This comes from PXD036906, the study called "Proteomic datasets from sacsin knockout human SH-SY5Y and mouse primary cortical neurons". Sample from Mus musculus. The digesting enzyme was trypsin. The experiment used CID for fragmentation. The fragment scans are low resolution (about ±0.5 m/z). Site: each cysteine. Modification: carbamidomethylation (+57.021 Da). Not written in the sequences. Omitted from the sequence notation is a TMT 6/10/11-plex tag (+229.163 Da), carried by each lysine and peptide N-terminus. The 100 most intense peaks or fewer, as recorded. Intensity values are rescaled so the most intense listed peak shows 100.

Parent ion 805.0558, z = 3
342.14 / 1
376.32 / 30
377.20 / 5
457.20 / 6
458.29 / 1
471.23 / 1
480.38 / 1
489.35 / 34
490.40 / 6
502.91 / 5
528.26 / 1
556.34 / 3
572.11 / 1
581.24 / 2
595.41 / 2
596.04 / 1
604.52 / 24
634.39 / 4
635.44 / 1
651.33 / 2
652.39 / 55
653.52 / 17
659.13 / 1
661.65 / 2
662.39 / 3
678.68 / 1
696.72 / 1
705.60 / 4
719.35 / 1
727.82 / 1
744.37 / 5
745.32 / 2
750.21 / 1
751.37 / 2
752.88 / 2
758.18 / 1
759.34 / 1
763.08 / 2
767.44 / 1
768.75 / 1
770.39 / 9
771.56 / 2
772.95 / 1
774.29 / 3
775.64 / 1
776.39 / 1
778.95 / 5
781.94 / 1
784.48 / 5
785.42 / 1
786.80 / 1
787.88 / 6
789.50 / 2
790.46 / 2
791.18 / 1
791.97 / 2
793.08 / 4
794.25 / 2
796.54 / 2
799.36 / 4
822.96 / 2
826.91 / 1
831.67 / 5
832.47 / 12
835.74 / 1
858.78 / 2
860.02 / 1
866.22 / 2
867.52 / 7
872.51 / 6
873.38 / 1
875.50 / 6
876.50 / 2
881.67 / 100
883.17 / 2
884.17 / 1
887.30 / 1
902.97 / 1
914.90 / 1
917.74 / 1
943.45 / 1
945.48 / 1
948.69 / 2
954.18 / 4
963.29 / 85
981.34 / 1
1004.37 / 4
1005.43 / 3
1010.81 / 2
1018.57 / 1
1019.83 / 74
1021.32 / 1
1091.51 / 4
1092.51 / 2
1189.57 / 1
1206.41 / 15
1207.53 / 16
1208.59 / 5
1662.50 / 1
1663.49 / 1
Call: SYTYMESDPEDDVYLK 0.99
Modifications: only the fixed ones
Molecular formula: C102[13C]8H163N19[15N]2O37S
Calculated monoisotopic mass: 2412.1449 Da
Precursor mass error: +0.3 ppm
Cleavages seen: 10 of 15
Measured neutral mass: 2412.146 Da
Annotated peaks: 376.32 = y1+; 377.20 = y1+ isotope; 489.35 = y2+; 490.40 = y2+ isotope; 604.52 = y8++; 634.39 = y3-H2O+; 635.44 = y3-H2O+ isotope; 652.39 = y3+; 653.52 = y3+ isotope; 705.60 = y10++; 744.37 = b4+; 745.32 = b4+ isotope; 751.37 = y4+; 774.29 = b11++; 799.36 = precursor-H2O+++; 872.51 = b13-H2O++; 875.50 = b5+; 876.50 = b5+ isotope; 881.67 = b13++; 963.29 = b14++; 1004.37 = b6+; 1005.43 = b6+ isotope; 1019.83 = b15++; 1091.51 = b7+; 1092.51 = b7+ isotope; 1206.41 = b8+; 1207.53 = y8+; 1208.59 = y8+ isotope